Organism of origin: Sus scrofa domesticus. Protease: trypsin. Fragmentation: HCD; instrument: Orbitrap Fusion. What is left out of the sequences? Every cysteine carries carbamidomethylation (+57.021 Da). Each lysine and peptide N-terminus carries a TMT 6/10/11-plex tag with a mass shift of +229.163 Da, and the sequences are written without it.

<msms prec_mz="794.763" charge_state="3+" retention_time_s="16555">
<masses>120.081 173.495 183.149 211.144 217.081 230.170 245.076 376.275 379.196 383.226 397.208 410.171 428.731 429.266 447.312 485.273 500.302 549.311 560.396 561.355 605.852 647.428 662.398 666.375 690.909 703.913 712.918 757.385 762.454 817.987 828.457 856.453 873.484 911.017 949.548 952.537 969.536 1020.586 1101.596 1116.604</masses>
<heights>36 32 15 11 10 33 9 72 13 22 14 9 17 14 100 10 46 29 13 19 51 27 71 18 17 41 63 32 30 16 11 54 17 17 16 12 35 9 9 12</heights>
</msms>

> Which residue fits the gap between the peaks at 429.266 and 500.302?
A residue mass of 71.037, that of alanine (A), matches the observed gap of 71.036.

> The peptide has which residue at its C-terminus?
Residue: lysine (K).

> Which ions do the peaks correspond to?
y1 +K at 376.28, y2 +A at 447.31, y3 +I at 560.40, y4 +S at 647.43, y5 +D at 762.45, b2 +QA at 429.27, b3 +A at 500.30, b5 +PC at 757.39, b6 +V at 856.45, b7 +L at 969.54, b8 +F at 1116.60, y8-18 at 1101.60, a6 at 828.46, internal DE-28 at 217.08, internal DE at 245.08, internal FFD at 410.17, imm. F at 120.08, cleaved tag at 230.17

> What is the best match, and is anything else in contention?
- QAAPCVLFFDELDSIAK	almost certain, 99%
Likely co-fragmented peptide: SLREEGPVILTPLADTIAEEGDTISLASSITNAK/5 at m/z 794.84, with y3 at 561.36, y4 at 662.40, y7 at 949.55, y8 at 1020.59